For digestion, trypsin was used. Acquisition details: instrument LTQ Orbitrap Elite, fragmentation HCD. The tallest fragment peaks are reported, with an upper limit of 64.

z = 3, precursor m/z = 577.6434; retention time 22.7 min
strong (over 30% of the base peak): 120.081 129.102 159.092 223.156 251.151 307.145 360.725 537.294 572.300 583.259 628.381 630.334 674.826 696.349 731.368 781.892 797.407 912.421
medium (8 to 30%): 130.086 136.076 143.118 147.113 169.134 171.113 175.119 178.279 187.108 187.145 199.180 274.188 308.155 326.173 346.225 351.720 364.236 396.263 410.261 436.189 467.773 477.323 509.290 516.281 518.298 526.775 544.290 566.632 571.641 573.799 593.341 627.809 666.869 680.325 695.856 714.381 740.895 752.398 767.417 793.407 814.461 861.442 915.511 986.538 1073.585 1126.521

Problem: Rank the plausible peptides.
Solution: HILLKDVDTIFEC[Carbamidomethyl]K
How sure: firm

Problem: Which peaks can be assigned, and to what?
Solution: 120.08 F immonium, 129.10 y1-H2O, 130.09 y1-NH3, 147.11 y1, 223.16 a2, 251.15 b2, 307.15 y2, 346.23 b3-H2O, 351.72 b6-H2O++, 360.73 b6++, 364.24 b3, 410.26 b7++, 436.19 y3, 467.77 b8++, 477.32 b4, 509.29 b9-H2O++, 518.30 b9++, 571.64 precursor-H2O+++, 583.26 y4, 627.81 y10++, 696.35 y5, 740.90 y12++, 912.42 y7, 1126.52 y9